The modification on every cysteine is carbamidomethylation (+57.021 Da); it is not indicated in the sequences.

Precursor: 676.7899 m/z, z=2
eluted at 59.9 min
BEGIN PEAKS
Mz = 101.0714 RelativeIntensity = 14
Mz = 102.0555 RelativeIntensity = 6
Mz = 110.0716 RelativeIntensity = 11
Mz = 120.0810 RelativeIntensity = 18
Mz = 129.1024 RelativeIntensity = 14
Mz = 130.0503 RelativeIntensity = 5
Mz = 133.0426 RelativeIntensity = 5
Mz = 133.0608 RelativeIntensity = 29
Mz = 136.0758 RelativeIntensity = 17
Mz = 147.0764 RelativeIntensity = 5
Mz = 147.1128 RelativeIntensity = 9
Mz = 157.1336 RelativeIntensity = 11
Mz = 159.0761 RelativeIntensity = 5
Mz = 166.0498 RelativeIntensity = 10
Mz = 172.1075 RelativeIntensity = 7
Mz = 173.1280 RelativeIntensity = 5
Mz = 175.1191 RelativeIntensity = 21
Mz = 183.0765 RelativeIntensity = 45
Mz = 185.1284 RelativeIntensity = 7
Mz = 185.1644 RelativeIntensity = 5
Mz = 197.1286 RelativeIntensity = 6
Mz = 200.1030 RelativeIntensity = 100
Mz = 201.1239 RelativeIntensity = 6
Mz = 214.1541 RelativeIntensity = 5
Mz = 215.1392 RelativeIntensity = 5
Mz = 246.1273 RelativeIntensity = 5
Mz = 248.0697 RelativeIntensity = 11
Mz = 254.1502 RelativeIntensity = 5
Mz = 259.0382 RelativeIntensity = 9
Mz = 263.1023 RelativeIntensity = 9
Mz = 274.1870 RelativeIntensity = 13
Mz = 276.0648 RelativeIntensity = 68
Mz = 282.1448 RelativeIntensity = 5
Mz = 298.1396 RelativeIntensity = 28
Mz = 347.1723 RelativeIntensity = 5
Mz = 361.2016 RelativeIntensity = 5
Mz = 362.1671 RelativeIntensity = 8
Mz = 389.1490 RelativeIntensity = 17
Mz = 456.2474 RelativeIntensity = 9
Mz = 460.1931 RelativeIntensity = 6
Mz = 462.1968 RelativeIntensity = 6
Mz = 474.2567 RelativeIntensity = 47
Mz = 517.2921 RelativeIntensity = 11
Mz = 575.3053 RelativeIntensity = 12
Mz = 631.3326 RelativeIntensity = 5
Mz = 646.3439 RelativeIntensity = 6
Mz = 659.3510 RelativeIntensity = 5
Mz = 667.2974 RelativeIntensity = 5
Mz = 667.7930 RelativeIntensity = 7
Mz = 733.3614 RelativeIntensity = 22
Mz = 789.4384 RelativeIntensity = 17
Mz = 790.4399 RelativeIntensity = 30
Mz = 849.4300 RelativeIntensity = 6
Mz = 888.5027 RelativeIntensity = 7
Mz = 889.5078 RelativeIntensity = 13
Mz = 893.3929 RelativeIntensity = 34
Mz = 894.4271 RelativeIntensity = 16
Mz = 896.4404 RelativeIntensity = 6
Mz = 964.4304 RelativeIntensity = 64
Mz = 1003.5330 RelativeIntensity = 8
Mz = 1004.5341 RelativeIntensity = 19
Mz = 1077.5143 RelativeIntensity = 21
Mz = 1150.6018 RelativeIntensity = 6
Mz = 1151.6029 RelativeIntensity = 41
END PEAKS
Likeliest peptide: DCIACSEGWVR
Chance of being right: 0.99
Formula: C55H85N17O19S2
Calculated monoisotopic mass: 1351.5649 Da
Share of listed intensity explained: 29%
Cleavages seen: 7 of 10
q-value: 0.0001
From protein: High cysteine membrane protein (GL50803_0017476, A8BFC1)
Location: 1815-1825
Species: Giardia intestinalis
Interpreted peaks: imm. E (102.0555); imm. C(cam) (133.0426); y1 (175.1191); a2 (248.0697); y2 (274.1870); b2 (276.0648); b3 (389.1490); y4 (517.2921); y6 (733.3614); y7 (893.3929); y8 (964.4304); y9 (1077.5143)
Another precursor seems to contribute: AQFDVLTTPTEK, 2+, precursor 675.35. Ions: y1 (147.1128); b2 (200.1030); b3 (347.1723); b4 (462.1968); y4 (474.2567); y5 (575.3053); y7 (789.4384); y8 (888.5027); y9 (1003.5330); y10 (1150.6018)

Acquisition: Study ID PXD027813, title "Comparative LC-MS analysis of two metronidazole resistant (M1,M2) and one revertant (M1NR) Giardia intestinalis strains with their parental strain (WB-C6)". Origin (species): Giardia lamblia ATCC 50803. Sample conditions: material: trophozoite cells; medium: TYI-S-33; strain: WB-C6; genotype: parental, metronidazole sensitive. Digestion protease: trypsin. The instrument was Q Exactive Plus, and the fragmentation method was HCD.